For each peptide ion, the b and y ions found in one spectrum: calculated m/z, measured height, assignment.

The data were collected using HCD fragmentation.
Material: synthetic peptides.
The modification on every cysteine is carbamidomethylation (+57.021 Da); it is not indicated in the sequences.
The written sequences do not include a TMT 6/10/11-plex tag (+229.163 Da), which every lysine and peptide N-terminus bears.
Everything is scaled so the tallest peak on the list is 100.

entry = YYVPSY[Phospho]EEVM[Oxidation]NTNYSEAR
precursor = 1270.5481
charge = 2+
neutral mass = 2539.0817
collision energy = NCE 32
175.1190, 70 = y1
246.1561, 100 = y2
375.1987, 24 = y3
393.2336, 29 = b1
462.2307, 51 = y4
556.2969, 45 = b2
625.2940, 38 = y5
655.3653, 100 = b3
739.3369, 38 = y6
752.4180, 2 = b4
839.4501, 4 = b5
840.3846, 21 = y7
943.3691, 2 = y15²⁺
954.4276, 40 = y8
1082.4797, 13 = b6
1101.4629, 28 = y9
1200.5314, 17 = y10
1211.5223, 55 = b7
1340.5649, 5 = b8
1439.6333, 6 = b9
1458.6166, 2 = y12
1885.7310, 13 = y15

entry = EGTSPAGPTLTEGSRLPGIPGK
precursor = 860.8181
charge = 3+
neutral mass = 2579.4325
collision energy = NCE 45
265.6786, 2 = y3²⁺
359.2128, 27 = b1
376.2757, 27 = y1
416.2343, 18 = b2
433.2972, 11 = y2
517.2819, 28 = b3
530.3500, 100 = y3
604.3140, 36 = b4
605.8771, 6 = y10²⁺
643.4340, 4 = y4
700.4555, 3 = y5
701.3668, 3 = b5
772.4039, 21 = b6
797.5082, 22 = y6
829.4253, 26 = b7
835.9310, 4 = b15²⁺
876.5145, 1 = y15²⁺
905.0252, 2 = y16²⁺
910.5923, 4 = y7
926.4781, 1 = b8
969.5101, 2 = b18²⁺
989.0701, 3 = y18²⁺
1027.5258, 8 = b9
1140.6099, 2 = b10
1210.7469, 4 = y10
1241.6575, 2 = b11
1339.7896, 2 = y11
1440.8372, 3 = y12
1514.7535, 2 = b14
1553.9213, 2 = y13
1809.0432, 1 = y16

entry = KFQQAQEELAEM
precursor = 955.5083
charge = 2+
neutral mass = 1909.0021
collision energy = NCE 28
150.0583, 1 = y1
279.1009, 3 = y2
350.1380, 2 = y3
463.2221, 2 = y4
587.4281, 5 = b1
595.3583, 13 = b6²⁺
659.8796, 25 = b7²⁺
724.4009, 100 = b8²⁺
734.4965, 2 = b2
780.9429, 91 = b9²⁺
816.4615, 79 = b10²⁺
862.5551, 3 = b3
880.9828, 64 = b11²⁺
990.6136, 3 = b4
1061.6508, 3 = b5
1189.7094, 3 = b6
1318.7520, 2 = b7
1447.7946, 2 = b8